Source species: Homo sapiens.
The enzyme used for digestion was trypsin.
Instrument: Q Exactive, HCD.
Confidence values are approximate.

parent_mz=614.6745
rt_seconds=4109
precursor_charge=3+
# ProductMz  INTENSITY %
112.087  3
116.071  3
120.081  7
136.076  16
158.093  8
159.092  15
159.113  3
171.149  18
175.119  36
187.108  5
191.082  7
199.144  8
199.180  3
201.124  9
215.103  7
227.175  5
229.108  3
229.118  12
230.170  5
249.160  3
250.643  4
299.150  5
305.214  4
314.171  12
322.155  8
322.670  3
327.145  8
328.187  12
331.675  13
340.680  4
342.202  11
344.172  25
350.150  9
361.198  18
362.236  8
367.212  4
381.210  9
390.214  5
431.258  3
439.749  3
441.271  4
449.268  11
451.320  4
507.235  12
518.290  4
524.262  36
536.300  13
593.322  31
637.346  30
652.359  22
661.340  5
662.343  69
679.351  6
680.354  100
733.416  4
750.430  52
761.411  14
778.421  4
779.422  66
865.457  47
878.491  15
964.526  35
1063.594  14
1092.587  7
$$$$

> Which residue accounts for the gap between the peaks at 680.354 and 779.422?
Spacing 99.068 -> valine (V), residue mass 99.068.

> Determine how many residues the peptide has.
Length: 14 residues.

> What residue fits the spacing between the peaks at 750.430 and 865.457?
A residue mass of 115.027, that of aspartate (D), matches the observed gap of 115.027.

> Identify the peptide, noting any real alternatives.
1. (+304.21)-GSSGSVVVDLLYWR (prob. 99%)

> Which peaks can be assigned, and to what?
112.087 (imm. R-NH3) | 136.076 (imm. Y) | 158.093 (y(1)-NH3) | 159.092 (imm. W) | 159.113 (internal-SV-CO) | 171.149 (internal-VV-CO) | 175.119 (y(1)) | 187.108 (internal-SV) | 199.144 (internal-VV) | 199.180 (internal-LL-CO) | 201.124 (internal-DL-CO) | 215.103 (internal-VD) | 227.175 (internal-LL) | 229.118 (internal-DL) | 305.214 (cleaved tag) | 314.171 (internal-VVD) | 322.155 (internal-YW-CO) | 328.187 (internal-VDL) | 342.202 (internal-DLL) | 344.172 (y(2)-NH3) | 350.150 (internal-YW) | 361.198 (y(2)) | 362.236 (b(1)) | 431.258 (b(2)-H2O) | 441.271 (internal-VDLL) | 449.268 (b(2)) | 507.235 (y(3)-NH3) | 518.290 (b(3)-H2O) | 524.262 (y(3)) | 536.300 (b(3)) | 593.322 (b(4)) | 637.346 (y(4)) | 652.359 (a(5)) | 662.343 (b(5)-H2O) | 680.354 (b(5)) | 750.430 (y(5)) | 761.411 (b(6)-H2O) | 779.422 (b(6)) | 865.457 (y(6)) | 878.491 (b(7)) | 964.526 (y(7)) | 1063.594 (y(8)) | 1092.587 (b(9))

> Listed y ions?
y1, y2, y3, y4, y5, y6, y7 and y8.